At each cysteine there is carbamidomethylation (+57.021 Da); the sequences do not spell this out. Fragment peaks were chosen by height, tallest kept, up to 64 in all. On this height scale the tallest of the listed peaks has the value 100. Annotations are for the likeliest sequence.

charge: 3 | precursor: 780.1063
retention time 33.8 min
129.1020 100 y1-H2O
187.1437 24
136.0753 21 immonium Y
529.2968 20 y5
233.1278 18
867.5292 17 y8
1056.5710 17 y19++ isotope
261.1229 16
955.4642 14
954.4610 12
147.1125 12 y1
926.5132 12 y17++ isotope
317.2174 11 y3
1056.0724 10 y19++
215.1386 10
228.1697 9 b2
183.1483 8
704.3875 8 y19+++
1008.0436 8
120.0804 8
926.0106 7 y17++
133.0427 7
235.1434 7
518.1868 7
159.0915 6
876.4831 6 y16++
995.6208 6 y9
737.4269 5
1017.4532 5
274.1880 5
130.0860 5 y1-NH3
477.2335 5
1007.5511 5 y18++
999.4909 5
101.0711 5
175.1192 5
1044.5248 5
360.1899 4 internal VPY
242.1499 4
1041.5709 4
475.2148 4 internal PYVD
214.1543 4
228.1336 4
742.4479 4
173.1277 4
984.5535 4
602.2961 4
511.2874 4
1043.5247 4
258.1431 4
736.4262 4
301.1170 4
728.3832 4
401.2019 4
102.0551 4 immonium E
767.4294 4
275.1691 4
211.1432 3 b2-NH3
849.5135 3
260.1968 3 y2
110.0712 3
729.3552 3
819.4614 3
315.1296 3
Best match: KVPYVDEEGNLVKPLKPN[+0.9840]GIK - near certain
Formula: C107H176N26O32 | Calculated monoisotopic mass: 2337.2944 Da | Precursor mass error: +1.1 ppm

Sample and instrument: The material is from Homo sapiens. Sample conditions: run type: fraction series; strain: HCCLM3; material: cells; health: hepatocellular carcinoma; method: Q Exactive, data-dependent LC-MS/MS. The data were collected using HCD fragmentation.